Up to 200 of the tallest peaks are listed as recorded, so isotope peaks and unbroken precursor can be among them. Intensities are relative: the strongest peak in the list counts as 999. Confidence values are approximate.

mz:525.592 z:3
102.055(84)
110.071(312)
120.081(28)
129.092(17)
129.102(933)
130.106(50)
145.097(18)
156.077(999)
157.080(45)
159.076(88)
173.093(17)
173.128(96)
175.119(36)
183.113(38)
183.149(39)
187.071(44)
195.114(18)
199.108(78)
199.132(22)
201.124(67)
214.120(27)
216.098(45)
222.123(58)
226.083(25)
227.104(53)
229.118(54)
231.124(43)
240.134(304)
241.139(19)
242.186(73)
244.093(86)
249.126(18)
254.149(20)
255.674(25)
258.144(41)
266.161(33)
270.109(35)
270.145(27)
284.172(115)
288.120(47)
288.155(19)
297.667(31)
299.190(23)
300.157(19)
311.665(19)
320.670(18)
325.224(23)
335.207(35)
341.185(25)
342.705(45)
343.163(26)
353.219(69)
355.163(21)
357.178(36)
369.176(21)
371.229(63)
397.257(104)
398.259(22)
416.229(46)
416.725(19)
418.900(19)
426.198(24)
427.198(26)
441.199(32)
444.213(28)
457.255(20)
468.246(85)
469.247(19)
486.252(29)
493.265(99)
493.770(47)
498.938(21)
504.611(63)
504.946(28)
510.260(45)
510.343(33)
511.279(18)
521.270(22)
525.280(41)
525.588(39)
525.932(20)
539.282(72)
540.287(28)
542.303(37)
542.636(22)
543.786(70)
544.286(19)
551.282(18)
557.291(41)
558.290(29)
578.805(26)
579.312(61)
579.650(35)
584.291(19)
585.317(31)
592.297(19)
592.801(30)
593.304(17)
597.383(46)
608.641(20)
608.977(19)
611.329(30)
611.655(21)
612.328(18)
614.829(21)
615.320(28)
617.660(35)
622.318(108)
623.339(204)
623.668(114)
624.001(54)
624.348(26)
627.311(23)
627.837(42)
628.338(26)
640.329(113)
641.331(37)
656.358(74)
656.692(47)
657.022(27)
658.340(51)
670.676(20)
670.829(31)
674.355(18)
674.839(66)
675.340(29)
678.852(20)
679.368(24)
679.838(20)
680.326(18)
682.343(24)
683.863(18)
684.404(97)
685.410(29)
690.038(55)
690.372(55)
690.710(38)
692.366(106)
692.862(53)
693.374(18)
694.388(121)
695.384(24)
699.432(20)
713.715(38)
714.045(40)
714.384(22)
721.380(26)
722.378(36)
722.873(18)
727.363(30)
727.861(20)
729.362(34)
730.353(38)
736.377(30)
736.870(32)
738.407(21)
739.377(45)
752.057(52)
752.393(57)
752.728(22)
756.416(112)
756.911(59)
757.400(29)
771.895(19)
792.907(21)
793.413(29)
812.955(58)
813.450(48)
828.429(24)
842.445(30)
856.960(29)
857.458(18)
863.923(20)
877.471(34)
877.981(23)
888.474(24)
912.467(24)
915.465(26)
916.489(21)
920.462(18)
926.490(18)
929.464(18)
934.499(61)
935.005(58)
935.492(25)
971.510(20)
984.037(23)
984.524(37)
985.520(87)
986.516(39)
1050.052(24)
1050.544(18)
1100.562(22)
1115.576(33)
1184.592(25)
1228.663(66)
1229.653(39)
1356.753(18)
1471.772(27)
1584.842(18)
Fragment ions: y1 (175.12); y4 (510.26); y5 (623.34); y6 (694.39); y7²⁺ (416.23); y8 (888.47); y9 (985.52); y9²⁺ (493.27); y10²⁺ (543.79); y12²⁺ (674.84); b2 (227.10); b8²⁺ (441.20); y11-NH3 (1184.59); y11-H2O²⁺ (592.30); y13-H2O²⁺ (730.35); a2 (199.11); precursor³⁺ (525.59); Imm-E (102.06); Imm-H (110.07); Imm-F (120.08); y9²⁺+i (493.77); y10²⁺+i (544.29); y5+i (624.35); y12²⁺+i (675.34); y9+i (986.52)
Rank 1: PEFDTPGHALSFTR (confident)
Modifications: none
Elemental formula: C71H103N19O22
Share of listed intensity explained: 16%
Cleavages seen: 9 of 13
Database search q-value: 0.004
Protein match: Beta-hexosaminidase Amuc_2136 (Amuc_2136, B2UPR7)
Taxon: Akkermansia muciniphila
Neutral mass: 1573.754 Da
Residues the ladder does not order: P1-E2, F3-D4, S11-T13

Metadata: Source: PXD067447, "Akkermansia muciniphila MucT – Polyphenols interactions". Biological source: Akkermansia muciniphila ATCC BAA-835. The study examines how the gut bacterium Akkermansia muciniphila MucT adapts at the proteome level to dietary proanthocyanidins, with attention to iron acquisition and xenosiderophore uptake. Cultures were grown in basal medium with cranberry PACs, grape skin PACs, urolithin A or a vehicle control, in triplicate, and harvested after 12 and 21 hours. Sample details: strain: MucT (ATCC BAA-835); material: cells; medium: basal medium; treatment: vehicle control; time: 21 h. Digestion protease: trypsin. Fragment spectra were generated by HCD and measured on Orbitrap Exploris 480.